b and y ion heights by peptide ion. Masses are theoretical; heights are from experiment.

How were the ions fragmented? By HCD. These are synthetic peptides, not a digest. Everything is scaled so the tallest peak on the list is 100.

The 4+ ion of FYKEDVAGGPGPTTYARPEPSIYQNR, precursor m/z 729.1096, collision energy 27
175.119 1 y1
290.646 1 y4++
311.139 3 b2
342.155 1 b5++
391.690 1 b6++
417.220 1 y3
427.208 2 b7++
439.230 4 y7++
439.234 4 b3
455.719 2 b8++
484.230 4 b9++
532.756 1 b10++
561.267 2 b11++
568.277 2 b4
580.284 4 y4
598.304 44 y15+++
617.311 2 y16+++
630.328 3 y10++
649.662 100 y17+++
660.317 1 b13++
665.847 8 y11++
668.669 20 y18+++
683.304 5 b5
687.676 3 y19+++
693.368 1 y5
711.355 3 y20+++
712.013 2 b20+++
747.378 19 y12++
782.372 10 b6
792.372 1 b15++
797.902 27 y13++
848.426 20 y14++
853.409 12 b7
868.433 8 y24+++
877.453 5 y7
896.952 73 y15++
910.430 7 b8
922.788 1 y25+++
925.463 43 y16++
967.452 29 b9
973.990 21 y17++
1002.500 4 y18++
1031.011 10 y19++
1066.530 2 y20++
1067.516 1 b20++
1103.548 3 y9
1121.526 7 b11

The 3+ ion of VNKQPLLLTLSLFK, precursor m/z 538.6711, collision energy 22
147.113 4 y1
214.119 11 b2
284.166 7 b5++
294.181 5 y2
340.708 39 b6++
342.214 2 b3
354.718 10 y6++
397.250 47 b7++
407.265 4 y3
411.260 23 y7++
453.792 31 b8++
467.802 8 y8++
470.272 8 b4
494.297 24 y4
504.316 14 b9++
560.858 5 b10++
567.325 8 b5
572.871 5 y10++
604.374 1 b11++
607.381 34 y5
636.900 1 y11++
680.409 23 b6
700.947 23 y12++
708.429 100 y6
734.450 1 b13++
757.969 29 y13++
793.493 32 b7
821.513 72 y7
906.577 5 b8
934.597 44 y8
1007.625 1 b9
1047.681 1 y9
1144.734 3 y10

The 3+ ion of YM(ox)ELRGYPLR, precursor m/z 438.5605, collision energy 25
175.119 5 y1
193.132 3 y3++
274.663 1 y4++
288.203 1 y2
311.106 6 b2
355.171 2 b5++
381.224 5 y6++
383.681 1 b6++
385.256 13 y3
437.767 25 y7++
440.149 2 b3
465.213 2 b7++
502.288 100 y8++
513.739 1 b8++
548.319 1 y4
553.233 1 b4
575.805 92 y9++
605.341 3 y5
709.334 1 b5
766.355 1 b6
929.419 1 b7

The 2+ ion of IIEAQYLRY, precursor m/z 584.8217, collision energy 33
182.081 1 y1
227.175 19 b2
338.182 5 y2
356.218 5 b3
427.255 1 b4
451.266 6 y3
614.330 13 y4
742.388 14 y5
813.425 34 y6
942.468 100 y7
1055.552 16 y8